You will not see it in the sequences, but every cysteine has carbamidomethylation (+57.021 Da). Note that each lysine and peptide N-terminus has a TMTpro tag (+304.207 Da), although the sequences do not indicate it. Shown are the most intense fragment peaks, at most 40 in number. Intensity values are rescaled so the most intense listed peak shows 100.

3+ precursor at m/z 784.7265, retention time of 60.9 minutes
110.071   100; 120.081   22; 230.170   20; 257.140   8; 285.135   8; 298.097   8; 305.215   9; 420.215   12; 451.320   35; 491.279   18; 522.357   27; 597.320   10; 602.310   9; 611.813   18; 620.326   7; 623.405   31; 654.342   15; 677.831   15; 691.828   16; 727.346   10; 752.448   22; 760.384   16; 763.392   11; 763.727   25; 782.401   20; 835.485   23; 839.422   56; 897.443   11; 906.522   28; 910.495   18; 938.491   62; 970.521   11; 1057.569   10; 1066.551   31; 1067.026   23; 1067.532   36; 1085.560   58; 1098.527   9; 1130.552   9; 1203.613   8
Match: GEYQGVFHCAM[+15.9949]ETAK, 99%
Chemical formula: C90[13C]14H160N22[15N]4O31S2
Error: +1.8 ppm
Matched intensity: 81%
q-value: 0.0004
Protein match: Mitochondrial dicarboxylate carrier (Slc25a10, Q9QZD8)
Location: 231-245
Taxon: Mus musculus
Measured neutral mass: 2351.158 Da
Peak identities:
Imm-H 110.071
Imm-F 120.081
internal-FH-CO 257.140
internal-FH 285.135
internal-HC 298.097
tag ion 305.215
y1+ 451.320
b2+ 491.279
y2+ 522.357
b8++ 611.813
y3+ 623.405
b3+ 654.342
b9++ 691.828
b10++ 727.346
y4+ 752.448
precursor-CH4SO+++ 763.392
precursor-CH4SO+++ M+1 763.727
b4+ 782.401
y5-CH4SO+ 835.485
b5+ 839.422
y6-CH4SO+ 906.522
a6+ 910.495
b6+ 938.491
y6+ 970.521
a7+ 1057.569
y7-CH4SO+ 1066.551
b7+ 1085.560
y7+ 1130.552
y8-CH4SO+ 1203.613

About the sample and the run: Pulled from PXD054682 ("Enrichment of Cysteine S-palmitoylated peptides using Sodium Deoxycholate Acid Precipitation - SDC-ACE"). The study's record names Acyrthosiphon pisum and Mus musculus. Conditions of this sample: material: tissue membrane protein fraction (pooled TMT mix of six tissues); tmt channels: kidney, heart, brain, liver, brown adipose tissue, white adipose tissue (2 replicates each), tissue mixture; extract: SDC-ACE enriched de-palmitoylated peptides; method: TMTpro labelling, high pH RP fractionation, Orbitrap Exploris 480, HCD; fraction: high pH fraction 04. The proteins were cleaved with trypsin. Spectra were acquired by HCD fragmentation.